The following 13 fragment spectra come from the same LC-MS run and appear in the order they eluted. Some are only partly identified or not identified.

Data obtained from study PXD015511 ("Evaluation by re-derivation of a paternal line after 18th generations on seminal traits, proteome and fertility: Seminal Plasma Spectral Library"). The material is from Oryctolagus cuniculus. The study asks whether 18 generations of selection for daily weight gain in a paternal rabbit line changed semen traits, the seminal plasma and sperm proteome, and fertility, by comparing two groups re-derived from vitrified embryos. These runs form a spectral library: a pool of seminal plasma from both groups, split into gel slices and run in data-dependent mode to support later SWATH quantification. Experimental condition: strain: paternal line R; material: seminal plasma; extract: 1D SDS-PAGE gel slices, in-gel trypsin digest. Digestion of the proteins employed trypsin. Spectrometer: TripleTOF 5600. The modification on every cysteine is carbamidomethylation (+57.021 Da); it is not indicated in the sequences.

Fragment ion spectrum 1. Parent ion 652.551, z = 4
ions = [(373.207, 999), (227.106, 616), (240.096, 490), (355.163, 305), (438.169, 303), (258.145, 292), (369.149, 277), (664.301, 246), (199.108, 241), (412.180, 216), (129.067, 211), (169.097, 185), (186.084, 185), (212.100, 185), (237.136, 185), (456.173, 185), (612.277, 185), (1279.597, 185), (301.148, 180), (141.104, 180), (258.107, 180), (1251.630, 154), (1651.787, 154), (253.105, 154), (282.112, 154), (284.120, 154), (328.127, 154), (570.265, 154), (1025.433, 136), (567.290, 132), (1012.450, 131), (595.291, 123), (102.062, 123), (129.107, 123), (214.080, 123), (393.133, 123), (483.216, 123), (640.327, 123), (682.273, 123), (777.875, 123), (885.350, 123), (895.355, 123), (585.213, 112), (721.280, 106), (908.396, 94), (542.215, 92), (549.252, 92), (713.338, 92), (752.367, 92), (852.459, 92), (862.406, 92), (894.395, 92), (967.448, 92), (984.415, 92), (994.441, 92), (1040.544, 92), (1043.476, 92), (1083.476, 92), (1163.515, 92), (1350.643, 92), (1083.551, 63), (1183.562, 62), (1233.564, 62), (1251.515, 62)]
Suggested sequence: EQESPEGQAPAADQETSKDHVPEK
Reliability: 90%
Monoisotopic mass: 2606.1732 Da
Intensity explained: 34%
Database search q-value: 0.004
Peak annotations: b2-18 at 240.096, b2 at 258.107, y2-18 at 258.145, int(PAAD) at 355.163, y3 at 373.207, int(PEGQ) at 412.180, b4-18 at 456.173, int(PEGQA) at 483.216, y11-18^2 at 640.327, b6-18 at 682.273, y14^2 at 777.875, y7 at 852.459, b8 at 885.350, y9 at 1040.544, y15 at 1651.787

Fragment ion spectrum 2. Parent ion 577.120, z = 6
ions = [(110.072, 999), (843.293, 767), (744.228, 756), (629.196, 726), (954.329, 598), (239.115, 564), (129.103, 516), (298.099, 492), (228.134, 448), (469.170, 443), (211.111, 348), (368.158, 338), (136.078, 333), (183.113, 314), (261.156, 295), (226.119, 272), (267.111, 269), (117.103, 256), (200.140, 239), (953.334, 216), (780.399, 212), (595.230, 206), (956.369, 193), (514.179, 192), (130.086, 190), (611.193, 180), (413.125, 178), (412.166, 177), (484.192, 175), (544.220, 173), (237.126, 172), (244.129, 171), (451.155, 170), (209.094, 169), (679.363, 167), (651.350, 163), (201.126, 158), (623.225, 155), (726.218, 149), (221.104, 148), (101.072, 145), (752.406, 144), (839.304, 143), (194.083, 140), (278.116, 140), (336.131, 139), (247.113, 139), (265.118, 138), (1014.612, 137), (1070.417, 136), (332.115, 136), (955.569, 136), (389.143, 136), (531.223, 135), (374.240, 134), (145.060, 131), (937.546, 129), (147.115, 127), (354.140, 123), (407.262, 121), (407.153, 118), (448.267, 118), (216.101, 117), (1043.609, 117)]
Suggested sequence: VQVDCHTDDISGASTYKRPPIVTHEYNLNK
Reliability: 60%
Peak annotations: immonium Q at 101.072, immonium H at 110.072, y1-18 at 129.103, y1-17 at 130.086, immonium Y at 136.078, y1 at 147.115, a2 at 200.140, b2-17 at 211.111, b2 at 228.134, y2-17 at 244.129, y2 at 261.156, int(HTD-18) at 336.131, int(HTD) at 354.140, int(THE) at 368.158, y3 at 374.240, b7-17^2 at 412.166, int(DCH) at 413.125, int(YKR) at 448.267, int(HTDD) at 469.170, int(THEY) at 531.223, y5 at 651.350, y6 at 780.399, b9 at 1070.417

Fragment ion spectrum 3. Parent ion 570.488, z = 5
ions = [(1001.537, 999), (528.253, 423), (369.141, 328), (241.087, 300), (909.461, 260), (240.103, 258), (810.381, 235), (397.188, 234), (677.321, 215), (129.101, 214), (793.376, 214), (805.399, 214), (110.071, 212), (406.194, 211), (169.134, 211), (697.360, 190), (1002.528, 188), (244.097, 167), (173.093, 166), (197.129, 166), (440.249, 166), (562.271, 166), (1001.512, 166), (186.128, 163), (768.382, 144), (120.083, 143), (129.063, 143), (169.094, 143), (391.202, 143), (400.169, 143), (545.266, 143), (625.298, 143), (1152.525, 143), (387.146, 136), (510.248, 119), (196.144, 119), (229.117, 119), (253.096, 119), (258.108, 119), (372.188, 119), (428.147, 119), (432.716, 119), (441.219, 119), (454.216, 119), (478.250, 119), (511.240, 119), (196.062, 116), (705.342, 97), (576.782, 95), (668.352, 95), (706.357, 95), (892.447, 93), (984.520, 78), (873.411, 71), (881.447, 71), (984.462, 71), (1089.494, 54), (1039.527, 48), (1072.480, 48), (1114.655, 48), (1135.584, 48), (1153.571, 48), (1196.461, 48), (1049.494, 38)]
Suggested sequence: KDHFPANVQDPVEEQIPVKDQEASK
Reliability: 90%
Monoisotopic mass: 2847.4039 Da
Intensity explained: 50%
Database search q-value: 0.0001
Peak annotations: immonium H at 110.071, immonium F at 120.083, y1-18 at 129.101, int(EEQ-18) at 369.141, int(KDQ) at 372.188, int(EEQ) at 387.146, b7-17^2 at 397.188, int(PVKD) at 440.249, b4-18 at 510.248, b4-17 at 511.240, b4 at 528.253, y5-17 at 545.266, y5 at 562.271, b10^2 at 576.782, b5 at 625.298, y6 at 677.321, b7-17 at 793.376, y7 at 805.399, b7 at 810.381, b8-17 at 892.447, b8 at 909.461, y9 at 1001.537, b10 at 1152.525

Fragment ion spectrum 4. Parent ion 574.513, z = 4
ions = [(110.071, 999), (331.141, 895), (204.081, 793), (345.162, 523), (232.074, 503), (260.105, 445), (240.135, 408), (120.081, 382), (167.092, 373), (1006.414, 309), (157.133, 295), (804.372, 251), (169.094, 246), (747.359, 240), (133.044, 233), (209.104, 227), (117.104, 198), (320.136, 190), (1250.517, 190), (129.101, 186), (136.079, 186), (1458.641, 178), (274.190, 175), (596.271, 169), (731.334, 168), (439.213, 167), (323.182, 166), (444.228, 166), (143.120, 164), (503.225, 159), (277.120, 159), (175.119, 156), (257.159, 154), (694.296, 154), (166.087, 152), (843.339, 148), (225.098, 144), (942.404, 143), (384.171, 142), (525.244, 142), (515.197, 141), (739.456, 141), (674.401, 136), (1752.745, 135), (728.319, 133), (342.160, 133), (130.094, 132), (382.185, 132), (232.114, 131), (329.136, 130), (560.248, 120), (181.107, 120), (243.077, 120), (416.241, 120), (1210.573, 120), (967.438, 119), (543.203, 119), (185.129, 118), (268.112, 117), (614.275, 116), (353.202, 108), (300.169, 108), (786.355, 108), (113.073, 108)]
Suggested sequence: unidentified

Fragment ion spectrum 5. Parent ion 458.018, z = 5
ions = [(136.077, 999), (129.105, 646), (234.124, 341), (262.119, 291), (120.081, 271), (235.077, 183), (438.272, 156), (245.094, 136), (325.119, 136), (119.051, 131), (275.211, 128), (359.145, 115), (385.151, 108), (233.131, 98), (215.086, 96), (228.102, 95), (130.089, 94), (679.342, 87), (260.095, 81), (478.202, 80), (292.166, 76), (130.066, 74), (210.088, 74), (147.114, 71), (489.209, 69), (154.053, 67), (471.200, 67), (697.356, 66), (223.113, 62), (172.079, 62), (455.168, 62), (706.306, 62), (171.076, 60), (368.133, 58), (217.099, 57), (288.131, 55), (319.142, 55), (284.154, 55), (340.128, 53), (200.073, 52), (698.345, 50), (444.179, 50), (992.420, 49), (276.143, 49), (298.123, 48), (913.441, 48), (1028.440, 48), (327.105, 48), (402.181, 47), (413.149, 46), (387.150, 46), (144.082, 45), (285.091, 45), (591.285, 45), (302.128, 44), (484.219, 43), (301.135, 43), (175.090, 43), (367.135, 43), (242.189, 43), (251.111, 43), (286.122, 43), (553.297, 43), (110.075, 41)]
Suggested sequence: NFGTSLYSM(+15.99)IKDDTSGDYKK
Reliability: 90%
Monoisotopic mass: 2285.0522 Da
Intensity explained: 59%
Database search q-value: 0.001
Peak annotations: immonium F at 120.081, y1-18 at 129.105, y1-17 at 130.089, immonium Y at 136.077, y1 at 147.114, a2 at 234.124, int(SM(+15.99)) at 235.077, int(IK) at 242.189, b2-17 at 245.094, b2 at 262.119, y2 at 275.211, int(YK) at 292.166, b3-18 at 301.135, b3 at 319.142, b4-18 at 402.181, y3 at 438.272, b5-18 at 489.209, y4 at 553.297, y6-18 at 679.342, y6 at 697.356, y8 at 913.441, y9 at 1028.440

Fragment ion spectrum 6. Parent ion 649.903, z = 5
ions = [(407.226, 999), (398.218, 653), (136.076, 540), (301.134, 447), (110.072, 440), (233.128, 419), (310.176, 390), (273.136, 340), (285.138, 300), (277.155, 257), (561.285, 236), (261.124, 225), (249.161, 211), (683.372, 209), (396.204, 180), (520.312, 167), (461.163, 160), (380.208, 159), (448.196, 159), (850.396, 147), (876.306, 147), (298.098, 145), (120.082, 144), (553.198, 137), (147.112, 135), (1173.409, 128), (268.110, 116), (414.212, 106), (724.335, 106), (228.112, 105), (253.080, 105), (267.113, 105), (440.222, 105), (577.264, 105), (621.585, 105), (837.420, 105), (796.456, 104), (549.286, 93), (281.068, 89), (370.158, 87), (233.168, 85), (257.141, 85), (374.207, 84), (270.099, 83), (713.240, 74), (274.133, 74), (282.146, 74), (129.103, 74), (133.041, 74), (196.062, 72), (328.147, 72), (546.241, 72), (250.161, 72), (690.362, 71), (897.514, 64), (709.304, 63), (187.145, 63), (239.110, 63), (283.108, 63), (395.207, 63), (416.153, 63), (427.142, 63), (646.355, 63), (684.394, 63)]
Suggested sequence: IFHYLYICHYCHEGNDPETIYLPYK
Reliability: 90%
Monoisotopic mass: 3244.4787 Da
Intensity explained: 60%
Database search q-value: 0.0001
Peak annotations: immonium H at 110.072, immonium F at 120.082, y1-18 at 129.103, immonium C(cam) at 133.041, immonium Y at 136.076, y1 at 147.112, int(PY-28) at 233.128, a2 at 233.168, int(YL-28) at 249.161, int(PY) at 261.124, int(CH-28) at 270.099, int(YL) at 277.155, int(CH) at 298.098, y2 at 310.176, int(PET) at 328.147, int(YLP) at 374.207, b3-18 at 380.208, b3 at 398.218, y3 at 407.226, int(HYL) at 414.212, int(FHY) at 448.196, y4 at 520.312, b4 at 561.285, y5 at 683.372, y6 at 796.456, b6 at 837.420, y7 at 897.514

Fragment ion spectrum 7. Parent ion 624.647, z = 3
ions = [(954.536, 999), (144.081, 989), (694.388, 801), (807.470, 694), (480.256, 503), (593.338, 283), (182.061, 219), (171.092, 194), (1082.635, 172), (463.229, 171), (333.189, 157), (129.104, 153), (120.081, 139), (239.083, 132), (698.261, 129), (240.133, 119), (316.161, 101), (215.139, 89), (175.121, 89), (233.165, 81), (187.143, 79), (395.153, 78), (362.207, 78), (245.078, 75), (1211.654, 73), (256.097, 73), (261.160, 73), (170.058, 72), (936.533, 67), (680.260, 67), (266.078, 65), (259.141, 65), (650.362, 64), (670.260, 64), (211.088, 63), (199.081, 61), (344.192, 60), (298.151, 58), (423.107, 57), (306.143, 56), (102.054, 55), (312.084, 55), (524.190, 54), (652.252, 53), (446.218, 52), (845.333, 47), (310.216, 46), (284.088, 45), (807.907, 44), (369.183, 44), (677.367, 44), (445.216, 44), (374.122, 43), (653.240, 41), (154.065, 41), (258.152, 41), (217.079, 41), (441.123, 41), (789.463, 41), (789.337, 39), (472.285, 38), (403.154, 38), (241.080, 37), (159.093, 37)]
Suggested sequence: no peptide assigned

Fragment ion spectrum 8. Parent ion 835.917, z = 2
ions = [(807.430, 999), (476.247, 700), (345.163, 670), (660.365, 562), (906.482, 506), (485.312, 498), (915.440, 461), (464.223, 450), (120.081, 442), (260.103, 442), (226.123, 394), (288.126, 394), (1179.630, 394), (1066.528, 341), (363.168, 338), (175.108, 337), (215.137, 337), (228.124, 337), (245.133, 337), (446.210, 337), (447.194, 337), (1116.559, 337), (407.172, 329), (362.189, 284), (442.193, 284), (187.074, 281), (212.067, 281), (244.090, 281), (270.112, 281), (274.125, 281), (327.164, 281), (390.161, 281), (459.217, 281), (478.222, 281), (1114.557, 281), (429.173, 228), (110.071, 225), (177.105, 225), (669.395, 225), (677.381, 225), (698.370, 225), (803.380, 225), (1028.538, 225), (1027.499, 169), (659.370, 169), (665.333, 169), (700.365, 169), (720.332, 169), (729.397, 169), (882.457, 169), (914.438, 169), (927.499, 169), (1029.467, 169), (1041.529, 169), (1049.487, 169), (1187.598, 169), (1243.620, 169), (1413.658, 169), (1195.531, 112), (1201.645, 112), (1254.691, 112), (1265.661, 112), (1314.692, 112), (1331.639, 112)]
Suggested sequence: TGEGFLCVFAINNTK
Reliability: 75%
Peak annotations: immonium F at 120.081, int(GEG) at 244.090, b3-18 at 270.112, int(CVF) at 407.172, y4-17 at 459.217, y4 at 476.247, y6 at 660.365, y7 at 807.430, y9 at 1066.528, y10 at 1179.630

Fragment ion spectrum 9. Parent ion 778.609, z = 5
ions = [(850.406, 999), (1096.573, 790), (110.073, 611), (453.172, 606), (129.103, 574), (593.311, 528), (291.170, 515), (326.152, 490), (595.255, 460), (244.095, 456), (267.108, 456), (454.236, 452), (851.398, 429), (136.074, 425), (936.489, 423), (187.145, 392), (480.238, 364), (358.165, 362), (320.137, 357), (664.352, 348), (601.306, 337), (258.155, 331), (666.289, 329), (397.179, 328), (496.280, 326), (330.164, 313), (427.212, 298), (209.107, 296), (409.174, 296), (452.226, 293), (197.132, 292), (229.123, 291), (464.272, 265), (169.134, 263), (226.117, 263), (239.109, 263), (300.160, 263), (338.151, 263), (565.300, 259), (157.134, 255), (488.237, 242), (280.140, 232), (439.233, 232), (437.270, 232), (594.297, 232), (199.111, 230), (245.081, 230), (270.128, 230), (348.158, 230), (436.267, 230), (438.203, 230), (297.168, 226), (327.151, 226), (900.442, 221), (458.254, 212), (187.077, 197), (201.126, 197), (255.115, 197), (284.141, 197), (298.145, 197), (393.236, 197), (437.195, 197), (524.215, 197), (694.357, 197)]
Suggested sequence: AIAAHEADAVTLDAGLVHEAGLTPNNLKPVVAEFYGSK
Reliability: 60%
Peak annotations: immonium H at 110.073, y1-18 at 129.103, immonium Y at 136.074, a2 at 157.134, int(DAG) at 244.095, y3 at 291.170, int(LDA) at 300.160, int(AHE-18) at 320.137, int(PNN) at 326.152, int(AHE) at 338.151, int(AEF) at 348.158, int(PNNL) at 439.233, y4 at 454.236, b5 at 464.272, int(PVVAE) at 496.280, b6 at 593.311, y5 at 601.306, b7 at 664.352, b9 at 850.406, y8 at 900.442, y10 at 1096.573

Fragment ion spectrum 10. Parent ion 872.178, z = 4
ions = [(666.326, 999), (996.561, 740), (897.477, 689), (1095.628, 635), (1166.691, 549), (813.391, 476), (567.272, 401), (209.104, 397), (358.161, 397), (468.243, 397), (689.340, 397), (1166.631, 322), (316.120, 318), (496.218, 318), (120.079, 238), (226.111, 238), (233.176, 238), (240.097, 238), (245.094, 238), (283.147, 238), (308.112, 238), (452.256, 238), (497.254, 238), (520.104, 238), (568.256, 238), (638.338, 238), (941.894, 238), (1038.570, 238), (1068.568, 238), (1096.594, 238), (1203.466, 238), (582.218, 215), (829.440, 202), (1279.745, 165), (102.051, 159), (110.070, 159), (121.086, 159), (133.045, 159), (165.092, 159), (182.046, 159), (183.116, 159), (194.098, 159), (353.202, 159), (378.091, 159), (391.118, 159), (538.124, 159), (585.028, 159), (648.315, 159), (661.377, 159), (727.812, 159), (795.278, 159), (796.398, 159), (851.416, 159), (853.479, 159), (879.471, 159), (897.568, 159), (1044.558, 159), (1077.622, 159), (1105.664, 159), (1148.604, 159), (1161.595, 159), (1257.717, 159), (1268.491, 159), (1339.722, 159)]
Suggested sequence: HATGEAVFCDDM(+15.99)PALADELFLAVVTSTRPHAK
Reliability: 90%
Monoisotopic mass: 3484.6755 Da
Intensity explained: 42%
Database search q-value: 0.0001
Peak annotations: immonium H at 110.070, immonium F at 120.079, immonium C(cam) at 133.045, b2 at 209.104, int(DEL) at 358.161, y4 at 452.256, int(PALAD) at 468.243, b5 at 496.218, int(CDDM(+15.99)) at 538.124, b7-18 at 648.315, b7 at 666.326, b8 at 813.391, y8-18 at 879.471, y8 at 897.477, y9 at 996.561, y10-18 at 1077.622, y10 at 1095.628, b11 at 1203.466, y12 at 1279.745

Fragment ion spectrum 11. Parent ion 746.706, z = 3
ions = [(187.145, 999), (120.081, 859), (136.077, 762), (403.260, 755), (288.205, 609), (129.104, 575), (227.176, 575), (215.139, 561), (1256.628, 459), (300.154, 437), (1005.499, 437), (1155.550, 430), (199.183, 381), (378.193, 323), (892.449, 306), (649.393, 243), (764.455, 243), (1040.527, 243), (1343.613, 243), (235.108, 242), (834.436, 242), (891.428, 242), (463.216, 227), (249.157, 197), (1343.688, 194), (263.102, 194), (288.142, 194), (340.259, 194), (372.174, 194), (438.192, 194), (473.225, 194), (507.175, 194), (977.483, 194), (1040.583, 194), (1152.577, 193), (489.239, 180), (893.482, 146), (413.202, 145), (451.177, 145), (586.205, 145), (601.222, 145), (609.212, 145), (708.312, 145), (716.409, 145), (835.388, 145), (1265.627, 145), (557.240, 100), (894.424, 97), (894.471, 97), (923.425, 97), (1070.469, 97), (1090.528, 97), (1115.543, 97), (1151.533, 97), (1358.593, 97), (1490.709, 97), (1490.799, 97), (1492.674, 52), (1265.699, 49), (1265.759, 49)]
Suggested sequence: TLYLADAFSTDFEDFVGAKK
Reliability: 90%
Monoisotopic mass: 2237.0892 Da
Intensity explained: 44%
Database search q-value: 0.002
Peak annotations: immonium F at 120.081, immonium Y at 136.077, a2 at 187.145, b2 at 215.139, int(LAD) at 300.154, b3 at 378.193, y4 at 403.260, int(FSTD) at 451.177, int(YLAD) at 463.216, y6 at 649.393, y8 at 893.482, y9 at 1040.527, y10 at 1155.550, y11 at 1256.628, y12 at 1343.613, y13 at 1490.709

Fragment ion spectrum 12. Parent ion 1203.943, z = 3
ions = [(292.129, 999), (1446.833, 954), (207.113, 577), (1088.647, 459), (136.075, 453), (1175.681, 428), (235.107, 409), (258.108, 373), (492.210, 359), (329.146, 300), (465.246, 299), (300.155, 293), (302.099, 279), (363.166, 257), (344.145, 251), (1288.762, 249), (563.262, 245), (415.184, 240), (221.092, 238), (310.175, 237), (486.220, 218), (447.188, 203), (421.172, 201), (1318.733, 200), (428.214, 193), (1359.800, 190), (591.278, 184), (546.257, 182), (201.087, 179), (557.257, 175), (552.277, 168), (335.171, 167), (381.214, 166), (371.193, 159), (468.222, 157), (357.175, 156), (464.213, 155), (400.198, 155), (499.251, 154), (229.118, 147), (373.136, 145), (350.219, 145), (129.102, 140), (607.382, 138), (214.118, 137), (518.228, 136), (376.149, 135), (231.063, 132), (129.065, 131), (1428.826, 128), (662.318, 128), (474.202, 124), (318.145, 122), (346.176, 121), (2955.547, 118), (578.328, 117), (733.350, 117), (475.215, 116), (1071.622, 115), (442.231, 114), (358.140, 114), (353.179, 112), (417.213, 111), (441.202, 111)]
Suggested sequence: AYGAEVAAALDDAVKNM(+15.99)DNLDSALSPLRDLLAYK
Reliability: 90%
Monoisotopic mass: 3608.8032 Da
Intensity explained: 71%
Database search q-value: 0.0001
Peak annotations: int(GA) at 129.065, y1-18 at 129.102, immonium Y at 136.075, int(AE) at 201.087, a2 at 207.113, int(AAA) at 214.118, int(YG) at 221.092, int(EV) at 229.118, int(DD) at 231.063, b2 at 235.107, int(GAE) at 258.108, b3 at 292.129, int(AEV) at 300.155, int(DDA) at 302.099, y2 at 310.175, a4 at 335.171, int(LDD) at 344.145, int(GAEV) at 357.175, b4 at 363.166, int(AEVA) at 371.193, y3 at 381.214, int(ALDD) at 415.184, int(YGAE) at 421.172, a5 at 464.213, b5-18 at 474.202, b5 at 492.210, b6 at 591.278, y5 at 607.382, b7 at 662.318, b8 at 733.350, y9-17 at 1071.622, y9 at 1088.647, y10 at 1175.681, y11 at 1288.762, y12 at 1359.800, y13-18 at 1428.826, y13 at 1446.833, y28-64 at 2955.547

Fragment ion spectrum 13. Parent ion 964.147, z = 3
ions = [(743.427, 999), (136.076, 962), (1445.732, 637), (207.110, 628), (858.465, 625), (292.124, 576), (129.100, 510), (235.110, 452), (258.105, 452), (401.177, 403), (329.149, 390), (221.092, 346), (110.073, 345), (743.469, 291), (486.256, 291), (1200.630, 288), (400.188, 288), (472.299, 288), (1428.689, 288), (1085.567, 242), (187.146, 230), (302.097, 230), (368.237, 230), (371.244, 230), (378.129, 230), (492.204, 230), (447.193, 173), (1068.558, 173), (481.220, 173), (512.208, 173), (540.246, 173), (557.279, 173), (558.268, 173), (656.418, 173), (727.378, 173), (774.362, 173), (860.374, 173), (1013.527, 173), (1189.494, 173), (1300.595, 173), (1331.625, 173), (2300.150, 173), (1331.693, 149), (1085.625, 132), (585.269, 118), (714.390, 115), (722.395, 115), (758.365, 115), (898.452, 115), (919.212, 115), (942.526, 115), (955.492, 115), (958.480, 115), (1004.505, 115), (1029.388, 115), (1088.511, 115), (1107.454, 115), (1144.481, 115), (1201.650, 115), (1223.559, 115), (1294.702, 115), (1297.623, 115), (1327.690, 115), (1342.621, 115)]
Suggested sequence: AYGAEVAAALDDAVKNMDNLDSALSPLR
Reliability: 90%
Monoisotopic mass: 2889.4178 Da
Intensity explained: 41%
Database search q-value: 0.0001
Peak annotations: immonium Y at 136.076, a2 at 207.110, b2 at 235.110, b3 at 292.124, int(DDA) at 302.097, b5 at 492.204, y6 at 656.418, y7 at 743.427, y8 at 858.465, precursor-17^3 at 958.480, y10-17 at 1068.558, y11 at 1200.630, b15-17 at 1428.689, b15 at 1445.732, y22 at 2300.150